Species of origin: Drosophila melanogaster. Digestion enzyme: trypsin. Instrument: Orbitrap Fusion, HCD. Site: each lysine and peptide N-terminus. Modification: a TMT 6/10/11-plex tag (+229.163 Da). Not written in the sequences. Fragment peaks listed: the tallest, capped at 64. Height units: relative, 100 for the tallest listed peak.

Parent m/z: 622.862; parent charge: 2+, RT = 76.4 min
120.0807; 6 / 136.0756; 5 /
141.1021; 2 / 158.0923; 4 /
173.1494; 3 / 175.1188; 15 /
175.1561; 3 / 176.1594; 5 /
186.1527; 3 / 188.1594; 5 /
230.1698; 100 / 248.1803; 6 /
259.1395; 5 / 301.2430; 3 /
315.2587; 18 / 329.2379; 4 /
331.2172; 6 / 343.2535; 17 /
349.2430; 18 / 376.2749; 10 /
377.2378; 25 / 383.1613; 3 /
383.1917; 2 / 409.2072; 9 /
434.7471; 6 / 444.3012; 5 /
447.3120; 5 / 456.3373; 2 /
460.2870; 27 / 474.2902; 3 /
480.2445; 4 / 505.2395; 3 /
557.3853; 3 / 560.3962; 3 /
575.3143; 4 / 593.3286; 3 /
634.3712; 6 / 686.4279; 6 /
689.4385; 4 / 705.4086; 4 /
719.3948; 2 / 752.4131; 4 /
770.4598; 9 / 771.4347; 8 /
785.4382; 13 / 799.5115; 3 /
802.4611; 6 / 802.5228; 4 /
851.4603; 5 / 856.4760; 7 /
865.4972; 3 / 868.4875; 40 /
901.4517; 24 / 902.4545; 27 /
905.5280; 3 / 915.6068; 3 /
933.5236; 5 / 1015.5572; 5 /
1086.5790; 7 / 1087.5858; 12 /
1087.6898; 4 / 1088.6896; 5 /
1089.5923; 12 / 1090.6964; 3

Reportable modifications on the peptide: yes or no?
No.

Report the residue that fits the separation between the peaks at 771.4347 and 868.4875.
The gap amounts to 97.0528; the matching residue is proline (P) at residue mass 97.0528.

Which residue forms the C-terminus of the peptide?
Arginine, symbol R.

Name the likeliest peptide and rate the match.
FPPVDAITR, 0.99

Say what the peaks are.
[(120.0807, "immonium F"), (158.0923, "y1-17"), (175.1188, "y1"), (230.1698, "whole tag"), (259.1395, "y2-17"), (349.2430, "a1"), (377.2378, "b1"), (383.1917, "int PVDA"), (409.2072, "int PPVD"), (434.7471, "y8^2+"), (460.2870, "y4"), (474.2902, "b2"), (480.2445, "int PPVDA"), (575.3143, "y5"), (593.3286, "int PPVDAI"), (771.4347, "y7"), (785.4382, "b5"), (851.4603, "y8-17"), (856.4760, "b6"), (868.4875, "y8")]